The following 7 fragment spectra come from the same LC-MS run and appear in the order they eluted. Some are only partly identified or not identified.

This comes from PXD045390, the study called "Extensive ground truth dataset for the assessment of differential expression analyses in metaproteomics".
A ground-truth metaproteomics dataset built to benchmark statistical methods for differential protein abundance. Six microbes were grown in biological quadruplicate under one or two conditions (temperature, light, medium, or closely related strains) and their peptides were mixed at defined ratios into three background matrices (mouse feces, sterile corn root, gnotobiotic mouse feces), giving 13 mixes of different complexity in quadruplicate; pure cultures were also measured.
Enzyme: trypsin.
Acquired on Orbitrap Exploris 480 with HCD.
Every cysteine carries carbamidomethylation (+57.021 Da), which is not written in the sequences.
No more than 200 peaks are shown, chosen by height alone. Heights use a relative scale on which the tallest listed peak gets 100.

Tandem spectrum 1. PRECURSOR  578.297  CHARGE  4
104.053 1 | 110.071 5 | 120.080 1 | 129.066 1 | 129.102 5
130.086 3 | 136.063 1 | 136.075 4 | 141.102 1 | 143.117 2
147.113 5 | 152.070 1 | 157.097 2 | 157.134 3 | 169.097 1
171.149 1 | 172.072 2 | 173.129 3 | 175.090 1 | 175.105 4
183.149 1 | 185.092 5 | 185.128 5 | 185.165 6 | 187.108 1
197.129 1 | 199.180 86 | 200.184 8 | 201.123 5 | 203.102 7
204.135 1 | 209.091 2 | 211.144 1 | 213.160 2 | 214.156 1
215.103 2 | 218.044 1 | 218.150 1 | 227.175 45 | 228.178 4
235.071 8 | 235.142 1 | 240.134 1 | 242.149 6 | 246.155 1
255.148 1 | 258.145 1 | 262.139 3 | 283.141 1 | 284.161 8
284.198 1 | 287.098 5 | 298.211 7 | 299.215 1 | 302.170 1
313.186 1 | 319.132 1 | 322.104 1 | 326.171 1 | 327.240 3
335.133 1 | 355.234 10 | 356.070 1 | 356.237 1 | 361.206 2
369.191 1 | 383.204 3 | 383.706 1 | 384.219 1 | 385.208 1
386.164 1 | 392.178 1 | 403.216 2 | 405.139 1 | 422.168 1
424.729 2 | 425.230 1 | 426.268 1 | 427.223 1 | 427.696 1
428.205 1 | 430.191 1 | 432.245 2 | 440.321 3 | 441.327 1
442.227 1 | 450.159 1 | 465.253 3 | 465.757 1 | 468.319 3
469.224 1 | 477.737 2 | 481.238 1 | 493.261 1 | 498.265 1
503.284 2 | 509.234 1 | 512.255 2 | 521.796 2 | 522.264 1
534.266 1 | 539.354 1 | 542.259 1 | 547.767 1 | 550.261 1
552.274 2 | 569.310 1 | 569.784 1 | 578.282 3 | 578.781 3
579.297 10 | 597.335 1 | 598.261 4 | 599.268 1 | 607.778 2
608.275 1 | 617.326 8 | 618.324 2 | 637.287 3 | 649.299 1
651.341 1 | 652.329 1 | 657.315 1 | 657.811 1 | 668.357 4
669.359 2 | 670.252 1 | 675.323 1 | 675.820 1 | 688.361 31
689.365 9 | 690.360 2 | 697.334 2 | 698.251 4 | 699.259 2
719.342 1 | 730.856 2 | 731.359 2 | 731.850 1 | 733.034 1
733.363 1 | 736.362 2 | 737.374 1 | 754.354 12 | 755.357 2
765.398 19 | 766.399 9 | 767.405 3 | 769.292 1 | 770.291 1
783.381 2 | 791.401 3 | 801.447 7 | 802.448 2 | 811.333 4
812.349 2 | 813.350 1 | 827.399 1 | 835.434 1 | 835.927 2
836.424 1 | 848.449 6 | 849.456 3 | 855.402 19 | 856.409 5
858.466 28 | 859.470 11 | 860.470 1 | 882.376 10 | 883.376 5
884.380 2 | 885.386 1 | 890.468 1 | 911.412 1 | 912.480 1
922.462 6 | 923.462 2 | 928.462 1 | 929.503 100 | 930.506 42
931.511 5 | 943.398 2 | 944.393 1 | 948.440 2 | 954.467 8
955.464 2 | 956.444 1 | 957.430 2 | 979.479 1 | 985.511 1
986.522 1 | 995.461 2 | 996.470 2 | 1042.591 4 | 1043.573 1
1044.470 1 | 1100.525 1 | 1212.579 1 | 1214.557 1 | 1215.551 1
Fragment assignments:
110.071: imm H
129.102: y1-H2O+
130.086: y1-NH3+
136.075: imm Y
147.113: y1+
183.149: a2+
201.123: y2-NH3+
211.144: b2+
218.150: y2+
326.171: b3+
369.191: b7++
424.729: y8++
425.230: y8++ M+1
493.261: y9++
730.856: y14++
731.359: y14++ M+1
733.034: y21+++
733.363: y21+++ M+1
835.927: y16++
836.424: y16++ M+1
848.449: y8+
849.456: y8+ M+1
985.511: y9+
986.522: y9+ M+1
Assignment: IPN[+0.9840]GKEPLDSSSVHPEAYGIAK
Match confidence: moderate, 80%
Could also be: another sequence or form (very low, 20%)

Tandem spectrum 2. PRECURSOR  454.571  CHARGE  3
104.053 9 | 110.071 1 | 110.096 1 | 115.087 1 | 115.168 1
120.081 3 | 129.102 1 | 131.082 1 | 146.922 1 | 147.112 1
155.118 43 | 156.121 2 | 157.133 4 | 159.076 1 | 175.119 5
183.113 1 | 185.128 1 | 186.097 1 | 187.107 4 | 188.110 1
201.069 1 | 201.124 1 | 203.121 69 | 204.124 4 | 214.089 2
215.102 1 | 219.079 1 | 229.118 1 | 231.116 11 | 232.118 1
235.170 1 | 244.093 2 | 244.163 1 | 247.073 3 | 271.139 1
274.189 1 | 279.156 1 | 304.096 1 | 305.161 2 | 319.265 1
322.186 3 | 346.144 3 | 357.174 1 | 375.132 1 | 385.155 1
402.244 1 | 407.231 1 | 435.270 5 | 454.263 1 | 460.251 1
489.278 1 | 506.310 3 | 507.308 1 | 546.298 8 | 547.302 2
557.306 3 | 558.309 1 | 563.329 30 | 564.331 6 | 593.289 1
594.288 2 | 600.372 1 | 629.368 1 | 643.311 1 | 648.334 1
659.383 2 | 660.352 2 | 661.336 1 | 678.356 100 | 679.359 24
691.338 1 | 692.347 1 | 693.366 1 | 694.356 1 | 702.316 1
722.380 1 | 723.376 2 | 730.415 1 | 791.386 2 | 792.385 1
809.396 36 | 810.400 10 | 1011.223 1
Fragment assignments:
104.053: imm M
131.082: a2+
159.076: b2+
175.119: y1+
402.244: y4+
489.278: y5+
546.298: y6+
547.302: y6+ M+1
659.383: y7+
702.316: b8+
730.415: y8+
Assignment: ASAAQMAAIGSGLGR isolated at M+1
Match confidence: high, 85%
Could also be: another sequence or form (very low, 15%)

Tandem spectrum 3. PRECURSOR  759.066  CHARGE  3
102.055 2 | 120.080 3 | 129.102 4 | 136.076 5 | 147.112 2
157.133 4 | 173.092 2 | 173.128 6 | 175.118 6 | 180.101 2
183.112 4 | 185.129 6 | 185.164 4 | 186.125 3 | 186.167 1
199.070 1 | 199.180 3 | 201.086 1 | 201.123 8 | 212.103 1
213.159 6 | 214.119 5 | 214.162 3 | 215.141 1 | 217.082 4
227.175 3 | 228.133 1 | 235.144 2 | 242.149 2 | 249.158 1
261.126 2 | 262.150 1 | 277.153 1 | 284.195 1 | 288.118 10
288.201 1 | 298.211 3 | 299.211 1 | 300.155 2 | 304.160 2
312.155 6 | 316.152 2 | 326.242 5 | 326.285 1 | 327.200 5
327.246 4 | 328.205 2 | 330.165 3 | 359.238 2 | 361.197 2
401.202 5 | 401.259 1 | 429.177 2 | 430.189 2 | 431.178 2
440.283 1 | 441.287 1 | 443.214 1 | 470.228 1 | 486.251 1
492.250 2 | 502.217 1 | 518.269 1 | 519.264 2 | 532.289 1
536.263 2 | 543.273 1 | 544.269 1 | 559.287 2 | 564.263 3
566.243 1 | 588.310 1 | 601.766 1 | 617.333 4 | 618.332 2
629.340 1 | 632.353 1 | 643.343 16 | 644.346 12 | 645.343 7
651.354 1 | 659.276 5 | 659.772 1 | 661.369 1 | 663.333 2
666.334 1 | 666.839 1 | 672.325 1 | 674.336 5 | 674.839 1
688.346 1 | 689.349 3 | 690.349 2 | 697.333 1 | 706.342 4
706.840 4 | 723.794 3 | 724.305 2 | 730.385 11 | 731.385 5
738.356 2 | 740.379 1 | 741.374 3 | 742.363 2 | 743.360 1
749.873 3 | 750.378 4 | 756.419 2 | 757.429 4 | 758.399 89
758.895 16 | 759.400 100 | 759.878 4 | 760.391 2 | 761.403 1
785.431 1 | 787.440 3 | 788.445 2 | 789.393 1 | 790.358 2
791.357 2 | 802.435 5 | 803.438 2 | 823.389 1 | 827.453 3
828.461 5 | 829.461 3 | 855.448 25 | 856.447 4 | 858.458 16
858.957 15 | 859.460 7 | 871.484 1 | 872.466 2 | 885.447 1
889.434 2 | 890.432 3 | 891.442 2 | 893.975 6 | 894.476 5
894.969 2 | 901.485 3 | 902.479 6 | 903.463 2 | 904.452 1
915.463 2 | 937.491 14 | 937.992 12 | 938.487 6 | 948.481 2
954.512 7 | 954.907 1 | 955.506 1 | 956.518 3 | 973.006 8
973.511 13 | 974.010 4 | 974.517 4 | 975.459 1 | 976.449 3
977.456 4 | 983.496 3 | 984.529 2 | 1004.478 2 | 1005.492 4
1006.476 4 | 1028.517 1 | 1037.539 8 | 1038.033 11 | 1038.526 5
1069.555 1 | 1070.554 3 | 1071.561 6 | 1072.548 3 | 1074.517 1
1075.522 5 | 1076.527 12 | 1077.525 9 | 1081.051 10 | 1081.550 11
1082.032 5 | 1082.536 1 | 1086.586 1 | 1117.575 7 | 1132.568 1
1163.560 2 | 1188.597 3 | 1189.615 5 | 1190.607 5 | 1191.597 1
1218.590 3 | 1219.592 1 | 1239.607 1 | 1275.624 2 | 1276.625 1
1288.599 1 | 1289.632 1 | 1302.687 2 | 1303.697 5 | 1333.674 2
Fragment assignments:
102.055: imm E
120.080: imm F
173.128: a2+
175.118: y1+
183.112: b2-H2O+
201.123: b2+
288.118: internal SEA
300.155: internal VAE
304.160: y2+
312.155: b3-H2O+
326.242: internal IVI
330.165: b3+
401.202: b4+
470.228: b5-H2O+
588.310: y5+
672.325: y6-NH3+
689.349: y6+
690.349: y6+ M+1
802.435: y7+
803.438: y7+ M+1
858.458: y15++
858.957: y15++ M+1
859.460: y15++ M+2
893.975: y16++
894.476: y16++ M+1
937.491: y17++
937.992: y17++ M+1
938.487: y17++ M+2
973.006: y18++
973.511: y18++ M+1
974.010: y18++ M+2
974.517: y18++ M+3
1028.517: y19-H2O++
1037.539: y19++
1038.033: y19++ M+1
1038.526: y19++ M+2
1081.051: y20++
1081.550: y20++ M+1
Assignment: ISEASAPFGERDIVITNVAER isolated at M+1
Match confidence: very high, 99%

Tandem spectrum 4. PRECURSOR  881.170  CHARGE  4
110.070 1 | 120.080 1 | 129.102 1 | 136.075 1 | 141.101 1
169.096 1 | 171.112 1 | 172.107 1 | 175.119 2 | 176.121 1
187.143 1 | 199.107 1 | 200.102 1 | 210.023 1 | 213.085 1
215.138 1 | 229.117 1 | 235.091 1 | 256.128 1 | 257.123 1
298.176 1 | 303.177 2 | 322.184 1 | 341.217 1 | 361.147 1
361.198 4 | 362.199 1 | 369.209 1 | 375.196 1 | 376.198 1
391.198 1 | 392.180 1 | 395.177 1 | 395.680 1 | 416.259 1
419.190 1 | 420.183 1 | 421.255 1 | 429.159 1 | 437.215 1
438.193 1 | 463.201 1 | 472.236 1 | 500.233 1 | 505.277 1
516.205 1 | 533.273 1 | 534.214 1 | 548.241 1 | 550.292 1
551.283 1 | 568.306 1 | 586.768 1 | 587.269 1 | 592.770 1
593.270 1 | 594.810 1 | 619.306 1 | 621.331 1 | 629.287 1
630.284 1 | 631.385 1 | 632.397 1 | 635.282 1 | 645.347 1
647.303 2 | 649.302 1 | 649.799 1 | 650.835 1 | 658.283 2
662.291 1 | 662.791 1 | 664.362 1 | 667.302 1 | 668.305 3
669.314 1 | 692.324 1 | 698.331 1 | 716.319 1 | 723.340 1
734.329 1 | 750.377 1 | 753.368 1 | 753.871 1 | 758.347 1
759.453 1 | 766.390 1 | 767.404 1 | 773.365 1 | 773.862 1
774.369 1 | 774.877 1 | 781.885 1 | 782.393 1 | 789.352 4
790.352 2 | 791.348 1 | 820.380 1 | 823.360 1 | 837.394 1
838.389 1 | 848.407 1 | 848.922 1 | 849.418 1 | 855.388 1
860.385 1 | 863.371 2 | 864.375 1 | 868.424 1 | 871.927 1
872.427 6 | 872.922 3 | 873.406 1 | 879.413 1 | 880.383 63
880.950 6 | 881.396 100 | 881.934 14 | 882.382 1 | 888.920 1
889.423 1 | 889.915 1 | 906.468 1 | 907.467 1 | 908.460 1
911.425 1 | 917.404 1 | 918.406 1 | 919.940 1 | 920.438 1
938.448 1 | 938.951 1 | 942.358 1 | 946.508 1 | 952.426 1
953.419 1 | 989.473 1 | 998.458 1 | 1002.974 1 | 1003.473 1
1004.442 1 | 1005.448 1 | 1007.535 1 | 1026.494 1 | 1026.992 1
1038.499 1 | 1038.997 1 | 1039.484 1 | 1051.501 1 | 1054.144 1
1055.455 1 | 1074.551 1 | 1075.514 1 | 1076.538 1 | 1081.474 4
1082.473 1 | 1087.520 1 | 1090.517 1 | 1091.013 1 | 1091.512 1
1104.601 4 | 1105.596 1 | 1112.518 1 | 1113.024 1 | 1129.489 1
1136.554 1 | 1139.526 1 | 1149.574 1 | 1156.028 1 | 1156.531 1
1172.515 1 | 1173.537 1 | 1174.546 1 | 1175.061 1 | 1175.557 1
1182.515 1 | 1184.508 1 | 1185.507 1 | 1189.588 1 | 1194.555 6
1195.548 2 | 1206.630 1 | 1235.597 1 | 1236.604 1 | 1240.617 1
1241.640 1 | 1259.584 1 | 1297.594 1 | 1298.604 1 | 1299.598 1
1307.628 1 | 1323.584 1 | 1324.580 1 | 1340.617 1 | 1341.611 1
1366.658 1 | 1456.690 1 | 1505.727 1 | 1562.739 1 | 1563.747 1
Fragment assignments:
110.070: imm H
120.080: imm F
171.112: a2+
175.119: y1+
176.121: y1+ M+1
199.107: b2+
256.128: internal PAS
298.176: b3+
341.217: a4+
361.198: y2+
362.199: y2+ M+1
369.209: b4+
395.177: y6++
395.680: y6++ M+1
419.190: b8-H2O++
429.159: internal PSED
437.215: internal AEVH
586.768: y11++
587.269: y11++ M+1
592.770: b11++
593.270: b11++ M+1
649.302: b12++
649.799: b12++ M+1
662.291: y13-NH3++
662.791: y13-NH3++ M+1
758.347: b14++
789.352: y6+
790.352: y6+ M+1
820.380: y16++
837.394: b8-H2O+
855.388: b8+
860.385: y7+
868.424: b25+++
872.427: b16++
872.922: b16++ M+1
888.920: y17++
889.423: y17++ M+1
917.404: y8+
918.406: y8+ M+1
938.448: y18++
938.951: y18++ M+1
952.426: b9-H2O+
1002.974: y19++
1003.473: y19++ M+1
1004.442: y9+
1005.448: y9+ M+1
1038.499: y20++
1038.997: y20++ M+1
1090.517: b20++
1091.013: b20++ M+1
1091.512: b20++ M+2
1172.515: y11+
1184.508: b11+
1185.507: b11+ M+1
1297.594: b12+
1298.604: b12+ M+1
1299.598: b12+ M+2
1323.584: y13-NH3+
1324.580: y13-NH3+ M+1
1340.617: y13+
1341.611: y13+ M+1
Assignment: TPVASHFDDVDIFAEVHNGKPAPASGAPSEDWR isolated at M+2
Match confidence: moderate, 80%
Could also be: TPVASHFDDVDIFAEVHN[+0.9840]GKPAPASGAPSEDWR isolated at M+1 (very low, 15%)

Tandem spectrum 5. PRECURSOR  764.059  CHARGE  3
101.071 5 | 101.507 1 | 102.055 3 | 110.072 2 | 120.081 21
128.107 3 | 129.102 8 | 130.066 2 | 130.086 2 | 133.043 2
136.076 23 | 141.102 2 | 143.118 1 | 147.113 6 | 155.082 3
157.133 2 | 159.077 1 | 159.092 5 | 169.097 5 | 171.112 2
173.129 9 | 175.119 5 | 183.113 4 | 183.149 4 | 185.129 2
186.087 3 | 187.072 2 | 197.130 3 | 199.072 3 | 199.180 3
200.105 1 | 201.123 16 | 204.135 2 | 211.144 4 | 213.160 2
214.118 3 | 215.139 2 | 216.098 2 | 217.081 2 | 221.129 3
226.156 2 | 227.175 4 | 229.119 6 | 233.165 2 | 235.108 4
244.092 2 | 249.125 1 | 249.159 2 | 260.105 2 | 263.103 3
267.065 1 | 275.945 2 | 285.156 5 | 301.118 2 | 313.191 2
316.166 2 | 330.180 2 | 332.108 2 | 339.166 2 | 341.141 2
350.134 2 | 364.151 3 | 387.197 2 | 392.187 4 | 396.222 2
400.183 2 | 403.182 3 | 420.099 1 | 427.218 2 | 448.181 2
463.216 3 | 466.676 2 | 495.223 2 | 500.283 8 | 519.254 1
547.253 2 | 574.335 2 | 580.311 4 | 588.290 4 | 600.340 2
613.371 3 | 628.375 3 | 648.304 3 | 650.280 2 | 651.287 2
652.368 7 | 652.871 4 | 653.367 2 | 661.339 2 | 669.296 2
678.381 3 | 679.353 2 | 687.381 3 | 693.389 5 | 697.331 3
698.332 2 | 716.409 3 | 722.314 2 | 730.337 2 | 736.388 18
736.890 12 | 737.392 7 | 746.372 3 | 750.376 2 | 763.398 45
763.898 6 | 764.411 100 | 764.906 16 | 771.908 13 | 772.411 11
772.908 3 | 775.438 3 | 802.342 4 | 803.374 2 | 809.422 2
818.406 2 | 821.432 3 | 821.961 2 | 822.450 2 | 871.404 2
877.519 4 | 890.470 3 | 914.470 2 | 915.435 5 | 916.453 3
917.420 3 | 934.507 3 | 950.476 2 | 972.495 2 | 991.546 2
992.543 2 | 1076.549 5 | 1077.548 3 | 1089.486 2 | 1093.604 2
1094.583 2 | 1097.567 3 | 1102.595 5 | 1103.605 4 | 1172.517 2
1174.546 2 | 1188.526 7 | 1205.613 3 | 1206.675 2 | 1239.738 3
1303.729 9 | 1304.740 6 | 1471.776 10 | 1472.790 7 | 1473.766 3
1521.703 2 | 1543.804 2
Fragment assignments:
101.071: imm Q
102.055: imm E
120.081: imm F
159.092: imm W
173.129: a2+
175.119: y1+
183.113: b2-H2O+
201.123: b2+
285.156: internal ANV
330.180: b3-H2O+
364.151: internal TFD
396.222: internal PGLQ
400.183: internal DANV
448.181: internal FDAN
463.216: b4+
500.283: y4+
628.375: y5+
648.304: b6+
679.353: y11-NH3++
697.331: internal PGLQWD
698.332: internal PGLQWD M+1
730.337: b7-NH3+
736.388: y12++
736.890: y12++ M+1
737.392: y12++ M+2
771.908: y13++
772.411: y13++ M+1
772.908: y13++ M+2
775.438: y6+
818.406: b8+
821.432: y14++
890.470: y7+
1076.549: y8+
1077.548: y8+ M+1
1471.776: y12+
1472.790: y12+ M+1
Assignment: VTFDANVAPGLQWDFKPVER isolated at M+1
Match confidence: high, 90%
Could also be: VTFDAN[+0.9840]VAPGLQWDFKPVER (very low, 5%)

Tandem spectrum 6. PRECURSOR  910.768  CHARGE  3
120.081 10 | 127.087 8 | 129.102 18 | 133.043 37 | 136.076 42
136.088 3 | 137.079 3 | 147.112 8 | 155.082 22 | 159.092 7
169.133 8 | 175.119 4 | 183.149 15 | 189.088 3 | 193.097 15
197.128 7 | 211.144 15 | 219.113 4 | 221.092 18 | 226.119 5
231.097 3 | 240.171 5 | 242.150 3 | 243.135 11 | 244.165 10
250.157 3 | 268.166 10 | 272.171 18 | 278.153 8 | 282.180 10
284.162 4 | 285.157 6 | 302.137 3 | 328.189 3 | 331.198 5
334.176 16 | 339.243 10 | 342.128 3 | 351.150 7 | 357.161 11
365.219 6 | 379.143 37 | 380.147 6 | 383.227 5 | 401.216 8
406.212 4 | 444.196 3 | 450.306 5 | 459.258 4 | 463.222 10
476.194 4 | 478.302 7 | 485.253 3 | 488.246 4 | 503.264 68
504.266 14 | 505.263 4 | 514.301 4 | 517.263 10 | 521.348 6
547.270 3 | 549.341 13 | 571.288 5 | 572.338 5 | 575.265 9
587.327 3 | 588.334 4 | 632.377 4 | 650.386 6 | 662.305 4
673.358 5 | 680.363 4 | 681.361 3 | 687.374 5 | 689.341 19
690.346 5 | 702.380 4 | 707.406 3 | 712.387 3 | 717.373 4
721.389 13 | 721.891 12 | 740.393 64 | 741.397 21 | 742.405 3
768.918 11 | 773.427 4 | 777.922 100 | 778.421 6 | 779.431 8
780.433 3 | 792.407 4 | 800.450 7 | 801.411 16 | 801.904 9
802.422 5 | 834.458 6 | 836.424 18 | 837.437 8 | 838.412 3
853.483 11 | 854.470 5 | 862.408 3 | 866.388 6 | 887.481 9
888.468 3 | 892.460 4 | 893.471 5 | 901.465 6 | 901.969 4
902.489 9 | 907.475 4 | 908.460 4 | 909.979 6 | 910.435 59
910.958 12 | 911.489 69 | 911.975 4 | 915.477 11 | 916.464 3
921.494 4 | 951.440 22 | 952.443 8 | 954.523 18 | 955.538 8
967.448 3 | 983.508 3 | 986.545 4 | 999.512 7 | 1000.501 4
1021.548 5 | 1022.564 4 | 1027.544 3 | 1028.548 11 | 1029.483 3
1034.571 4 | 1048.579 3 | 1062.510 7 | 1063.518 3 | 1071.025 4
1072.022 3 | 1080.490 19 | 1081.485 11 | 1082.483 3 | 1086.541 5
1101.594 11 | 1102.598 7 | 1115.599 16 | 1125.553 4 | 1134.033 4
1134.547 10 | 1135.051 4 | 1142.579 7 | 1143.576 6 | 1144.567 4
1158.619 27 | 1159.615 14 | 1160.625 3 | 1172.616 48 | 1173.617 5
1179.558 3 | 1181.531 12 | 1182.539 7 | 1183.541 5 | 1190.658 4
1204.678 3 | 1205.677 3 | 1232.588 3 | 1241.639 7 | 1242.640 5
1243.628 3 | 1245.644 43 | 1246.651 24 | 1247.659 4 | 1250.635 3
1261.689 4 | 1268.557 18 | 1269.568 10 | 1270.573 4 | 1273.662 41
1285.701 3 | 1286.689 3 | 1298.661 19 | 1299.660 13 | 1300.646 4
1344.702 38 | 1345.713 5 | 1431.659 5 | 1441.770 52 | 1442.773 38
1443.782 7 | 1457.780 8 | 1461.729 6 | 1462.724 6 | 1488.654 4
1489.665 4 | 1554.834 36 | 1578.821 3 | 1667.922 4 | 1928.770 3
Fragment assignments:
120.081: imm F
129.102: y1-H2O+
136.076: imm Y
137.079: imm Y M+1
147.112: y1+
159.092: imm W
193.097: a2+
221.092: b2+
226.119: internal PGA
278.153: y2+
334.176: b3+
342.128: internal PED
357.161: internal PGAM
406.212: y4+
463.222: b4+
503.264: y5+
504.266: y5+ M+1
673.358: b6+
680.363: internal PLKPED
681.361: internal PLKPED M+1
689.341: y6+
690.346: y6+ M+1
836.424: y7+
910.435: precursor+++
951.440: y8+
952.443: y8+ M+1
1027.544: b9+
1028.548: b9+ M+1
1080.490: y9+
1081.485: y9+ M+1
1082.483: y9+ M+2
1125.553: b10-NH3+
1134.033: y20++
1142.579: b10+
1143.576: b10+ M+1
1181.531: y10+
1182.539: y10+ M+1
1183.541: y10+ M+2
1241.639: b11+
1242.640: b11+ M+1
1268.557: y11+
1269.568: y11+ M+1
1270.573: y11+ M+2
1298.661: b12+
1299.660: b12+ M+1
1461.729: b13+
1462.724: b13+ M+1
1488.654: y13+
1489.665: y13+ M+1
Assignment: GYLEPLKPEDVGYSTEDFWPGAMK isolated at M+1
Match confidence: very high, 99%

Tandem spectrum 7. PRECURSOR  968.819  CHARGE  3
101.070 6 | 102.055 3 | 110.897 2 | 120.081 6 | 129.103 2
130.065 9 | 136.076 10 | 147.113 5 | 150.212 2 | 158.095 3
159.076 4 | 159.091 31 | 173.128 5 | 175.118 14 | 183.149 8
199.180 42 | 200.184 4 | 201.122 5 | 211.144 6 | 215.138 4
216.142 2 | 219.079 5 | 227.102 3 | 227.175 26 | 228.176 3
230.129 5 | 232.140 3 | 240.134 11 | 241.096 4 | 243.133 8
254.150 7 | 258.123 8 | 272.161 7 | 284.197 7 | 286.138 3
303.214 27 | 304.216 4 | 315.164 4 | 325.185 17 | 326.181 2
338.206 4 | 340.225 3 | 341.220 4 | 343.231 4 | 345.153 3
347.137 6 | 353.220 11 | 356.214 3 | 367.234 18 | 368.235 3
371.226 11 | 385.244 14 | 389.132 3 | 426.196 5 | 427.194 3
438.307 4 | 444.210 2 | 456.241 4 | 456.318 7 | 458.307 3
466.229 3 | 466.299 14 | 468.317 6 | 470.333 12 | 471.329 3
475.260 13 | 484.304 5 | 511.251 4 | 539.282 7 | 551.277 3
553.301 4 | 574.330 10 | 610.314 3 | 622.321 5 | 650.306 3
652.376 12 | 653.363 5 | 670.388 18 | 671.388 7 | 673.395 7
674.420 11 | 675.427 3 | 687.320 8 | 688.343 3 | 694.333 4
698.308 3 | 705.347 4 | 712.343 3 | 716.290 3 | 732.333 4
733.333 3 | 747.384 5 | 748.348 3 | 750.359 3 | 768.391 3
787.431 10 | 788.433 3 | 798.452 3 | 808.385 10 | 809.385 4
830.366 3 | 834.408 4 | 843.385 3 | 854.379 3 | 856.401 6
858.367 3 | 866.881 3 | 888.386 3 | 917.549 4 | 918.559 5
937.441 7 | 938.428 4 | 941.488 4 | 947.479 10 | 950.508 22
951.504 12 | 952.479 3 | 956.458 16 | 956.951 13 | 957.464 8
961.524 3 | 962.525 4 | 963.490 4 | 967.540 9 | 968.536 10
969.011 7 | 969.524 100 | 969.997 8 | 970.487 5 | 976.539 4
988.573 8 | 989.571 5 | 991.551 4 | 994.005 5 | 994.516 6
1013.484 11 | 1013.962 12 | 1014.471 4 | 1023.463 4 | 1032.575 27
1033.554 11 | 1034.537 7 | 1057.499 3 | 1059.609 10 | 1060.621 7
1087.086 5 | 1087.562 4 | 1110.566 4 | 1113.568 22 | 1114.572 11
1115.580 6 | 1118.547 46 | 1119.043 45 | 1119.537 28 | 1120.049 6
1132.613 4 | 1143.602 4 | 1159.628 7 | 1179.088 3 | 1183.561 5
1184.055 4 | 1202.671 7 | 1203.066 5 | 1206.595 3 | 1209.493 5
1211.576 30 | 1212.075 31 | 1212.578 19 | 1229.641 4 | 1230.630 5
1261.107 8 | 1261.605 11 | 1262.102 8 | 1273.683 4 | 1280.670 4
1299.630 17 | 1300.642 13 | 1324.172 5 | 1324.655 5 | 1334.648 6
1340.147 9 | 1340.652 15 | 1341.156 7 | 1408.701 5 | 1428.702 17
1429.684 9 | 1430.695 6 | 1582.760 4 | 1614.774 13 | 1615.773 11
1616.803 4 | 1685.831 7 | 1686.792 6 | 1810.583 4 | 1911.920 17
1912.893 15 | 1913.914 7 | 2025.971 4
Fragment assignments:
101.070: imm Q
120.081: imm F
129.103: y1-H2O+
147.113: y1+
159.091: imm W
230.129: a2+
258.123: b2+
345.153: b3+
674.420: y6+
675.427: y6+ M+1
716.290: b12-NH3++
858.367: b16-NH3++
866.881: b16++
917.549: y9+
988.573: y10+
989.571: y10+ M+1
1059.609: y11+
1060.621: y11+ M+1
1324.172: y26++
Assignment: WASCN[+0.9840]IFSTQDHAAAAIAASGVPVFAIK
Match confidence: very low, 30%
Could also be: another sequence or form (moderate, 70%)